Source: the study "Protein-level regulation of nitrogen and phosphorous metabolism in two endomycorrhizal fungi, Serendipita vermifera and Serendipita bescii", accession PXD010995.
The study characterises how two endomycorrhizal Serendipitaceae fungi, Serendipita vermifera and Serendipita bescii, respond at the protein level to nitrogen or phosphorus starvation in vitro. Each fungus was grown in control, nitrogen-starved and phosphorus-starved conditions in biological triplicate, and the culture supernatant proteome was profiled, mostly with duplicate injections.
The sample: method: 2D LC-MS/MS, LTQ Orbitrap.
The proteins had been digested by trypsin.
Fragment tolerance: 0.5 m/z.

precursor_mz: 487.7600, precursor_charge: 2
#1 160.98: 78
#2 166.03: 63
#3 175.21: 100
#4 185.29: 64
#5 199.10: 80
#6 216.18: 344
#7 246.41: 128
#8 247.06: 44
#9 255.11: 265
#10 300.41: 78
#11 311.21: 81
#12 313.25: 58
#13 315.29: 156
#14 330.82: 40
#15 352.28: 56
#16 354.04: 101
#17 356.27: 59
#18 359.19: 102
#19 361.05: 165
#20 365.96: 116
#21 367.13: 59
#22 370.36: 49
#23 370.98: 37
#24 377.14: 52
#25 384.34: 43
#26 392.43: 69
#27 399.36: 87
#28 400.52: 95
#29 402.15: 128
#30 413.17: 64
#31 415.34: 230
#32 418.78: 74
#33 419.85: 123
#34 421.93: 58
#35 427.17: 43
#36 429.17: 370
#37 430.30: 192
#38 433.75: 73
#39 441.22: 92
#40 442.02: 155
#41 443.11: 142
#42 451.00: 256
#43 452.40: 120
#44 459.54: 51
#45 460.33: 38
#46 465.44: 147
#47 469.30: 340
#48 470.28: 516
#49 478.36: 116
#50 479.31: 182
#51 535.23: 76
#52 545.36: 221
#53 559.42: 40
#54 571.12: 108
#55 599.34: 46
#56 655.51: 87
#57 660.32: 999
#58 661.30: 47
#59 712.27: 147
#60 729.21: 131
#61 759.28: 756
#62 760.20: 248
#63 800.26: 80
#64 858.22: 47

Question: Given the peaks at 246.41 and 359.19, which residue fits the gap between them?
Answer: Measured gap 112.78 versus residue mass 113.08: a match to leucine or isoleucine (L/I).

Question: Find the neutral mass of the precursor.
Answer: Taking the proton mass 1.00728 off the m/z and then multiplying by 2 gives 973.505 Da.

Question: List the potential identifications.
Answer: TNVDWLAR, 99%

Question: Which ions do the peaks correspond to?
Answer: 175.21: y1; 199.10: b2-NH3; 216.18: b2; 246.41: y2; 315.29: b3; 330.82: y5^2; 359.19: y3; 413.17: b4-NH3; 545.36: y4; 599.34: b5-NH3; 660.32: y5; 661.30: y5 13C; 712.27: b6-NH3; 759.28: y6; 760.20: y6 13C; 800.26: b7

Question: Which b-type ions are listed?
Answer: b2, b3 and b7.

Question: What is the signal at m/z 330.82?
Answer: m/z 330.82, ion y5^2, the last 5 residues (DWLAR), charge 2+.

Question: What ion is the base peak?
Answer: The peak at m/z 660.32 comes from y5, that is, the last 5 residues (DWLAR), charge 1+.